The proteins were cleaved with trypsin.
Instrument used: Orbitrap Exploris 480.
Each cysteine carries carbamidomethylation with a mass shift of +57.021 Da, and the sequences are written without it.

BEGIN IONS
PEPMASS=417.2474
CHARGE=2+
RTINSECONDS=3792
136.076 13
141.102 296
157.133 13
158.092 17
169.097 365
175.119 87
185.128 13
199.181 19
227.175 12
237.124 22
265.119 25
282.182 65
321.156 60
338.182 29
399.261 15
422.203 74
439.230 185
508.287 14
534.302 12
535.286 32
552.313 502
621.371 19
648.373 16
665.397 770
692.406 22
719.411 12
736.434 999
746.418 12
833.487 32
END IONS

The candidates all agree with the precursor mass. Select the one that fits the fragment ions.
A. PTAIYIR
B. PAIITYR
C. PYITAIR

The answer is B, PAIITYR.

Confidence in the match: very strong, 99%
Fragment assignments:
136.08	imm Y
141.10	a2
157.13	internal-AI-CO
158.09	y1-NH3
169.10	b2
175.12	y1
185.13	internal-AI
199.18	internal-II-CO
227.18	internal-II
237.12	internal-TY-CO
265.12	internal-TY
282.18	b3
321.16	y2-NH3
338.18	y2
399.26	internal-AIIT
422.20	y3-NH3
439.23	y3
534.30	y4-H2O
535.29	y4-NH3
552.31	y4
648.37	y5-NH3
665.40	y5
719.41	y6-NH3
736.43	y6
833.49	parent